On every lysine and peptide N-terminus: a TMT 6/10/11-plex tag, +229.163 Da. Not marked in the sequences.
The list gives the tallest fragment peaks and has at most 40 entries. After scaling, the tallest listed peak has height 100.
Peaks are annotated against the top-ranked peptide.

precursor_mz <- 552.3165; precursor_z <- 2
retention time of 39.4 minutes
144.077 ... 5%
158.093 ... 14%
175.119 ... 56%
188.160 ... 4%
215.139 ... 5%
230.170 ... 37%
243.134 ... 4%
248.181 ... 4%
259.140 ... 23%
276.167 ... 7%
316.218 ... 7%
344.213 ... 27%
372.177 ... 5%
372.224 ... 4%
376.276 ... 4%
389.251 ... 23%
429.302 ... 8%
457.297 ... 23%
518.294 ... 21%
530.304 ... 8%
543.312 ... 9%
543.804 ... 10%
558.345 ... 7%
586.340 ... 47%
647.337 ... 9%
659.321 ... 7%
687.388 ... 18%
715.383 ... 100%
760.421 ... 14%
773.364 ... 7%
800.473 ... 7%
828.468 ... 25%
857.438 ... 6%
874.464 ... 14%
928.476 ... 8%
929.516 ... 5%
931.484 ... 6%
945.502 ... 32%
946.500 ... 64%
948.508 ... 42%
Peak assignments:
- 175.119: y1
- 276.167: y2
- 389.251: y3
- 518.294: y4
- 647.337: y5
- 760.421: y6
- 344.213: b1
- 457.297: b2
- 586.340: b3
- 715.383: b4
- 828.468: b5
- 929.516: b6
- 158.093: y1-NH3
- 259.140: y2-NH3
- 372.224: y3-NH3
- 316.218: a1
- 429.302: a2
- 558.345: a3
- 687.388: a4
- 800.473: a5
- 543.312: prec-H2O^2
- 543.804: prec-NH3^2
- 215.139: int IT
- 243.134: int LE
- 372.177: int LEE
- 230.170: cleaved tag
Call: NLEEITR
Chance of being right: 0.99
Runners-up: none in contention
Modified residues: only the fixed ones; Elemental formula: C44[13C]4H83N12[15N]O16; Calculated monoisotopic mass: 1102.6185 Da; Explained intensity: 71%; Bonds covered: 6 of 6; Measured neutral mass: 1102.618 Da; Residues whose order the peaks leave open: none

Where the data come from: The sample analysed here came from Drosophila melanogaster. Experimental condition: run type: fraction series; strain: w1118; material: thorax (skeletal muscle), male; mixed conditions: age 1 week and 8 weeks; fraction: 10. Proteins were digested with trypsin. The instrument in this experiment was Orbitrap Fusion; ions were fragmented by HCD.